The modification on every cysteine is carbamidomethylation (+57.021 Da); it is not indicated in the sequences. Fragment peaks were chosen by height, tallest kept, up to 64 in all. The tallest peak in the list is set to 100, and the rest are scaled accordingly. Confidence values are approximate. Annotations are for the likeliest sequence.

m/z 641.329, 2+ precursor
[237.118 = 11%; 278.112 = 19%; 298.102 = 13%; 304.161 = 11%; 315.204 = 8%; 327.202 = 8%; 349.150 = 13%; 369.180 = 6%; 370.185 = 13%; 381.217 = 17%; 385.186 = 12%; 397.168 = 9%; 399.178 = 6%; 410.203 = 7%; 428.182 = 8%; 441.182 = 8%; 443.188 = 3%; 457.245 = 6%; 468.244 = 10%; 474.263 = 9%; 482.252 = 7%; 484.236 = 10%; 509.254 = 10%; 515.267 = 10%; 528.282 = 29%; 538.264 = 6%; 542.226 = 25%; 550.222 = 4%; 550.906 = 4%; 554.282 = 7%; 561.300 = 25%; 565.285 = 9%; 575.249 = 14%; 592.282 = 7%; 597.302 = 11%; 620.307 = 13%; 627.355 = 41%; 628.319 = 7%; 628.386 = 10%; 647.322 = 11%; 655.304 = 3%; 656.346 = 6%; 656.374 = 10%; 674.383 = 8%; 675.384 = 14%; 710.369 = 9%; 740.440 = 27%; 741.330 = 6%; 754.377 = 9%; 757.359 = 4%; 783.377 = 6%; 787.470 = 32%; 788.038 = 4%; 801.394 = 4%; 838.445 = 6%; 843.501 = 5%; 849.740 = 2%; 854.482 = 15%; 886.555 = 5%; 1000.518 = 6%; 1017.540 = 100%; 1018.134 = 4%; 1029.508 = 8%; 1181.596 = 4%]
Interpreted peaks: 381.217 -> y3+ +YAK, 528.282 -> y4+ +F, 627.355 -> y5+ +V, 740.440 -> y6+ +I, 854.482 -> y7+ +N, 1017.540 -> y8+ +Y, 428.182 -> b3+ +TYY, 542.226 -> b4+ +N, 655.304 -> b5+ +I, 754.377 -> b6+ +V, 1000.518 -> y8-NH3+, 327.202 -> internal-NIV
Putative IDs: {"TYYNIVFYAK": "very high, 99%"}
PTMs: none
Molecular formula: C64H88N12O16
Theoretical neutral mass: 1280.6441 Da
Backbone bonds with an ion: 6 of 9

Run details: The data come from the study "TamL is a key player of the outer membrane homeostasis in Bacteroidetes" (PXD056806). Taxon: Flavobacterium johnsoniae. Sample conditions: medium: CYE medium. The proteins had been digested by trypsin. MS instrument: timsTOF Pro.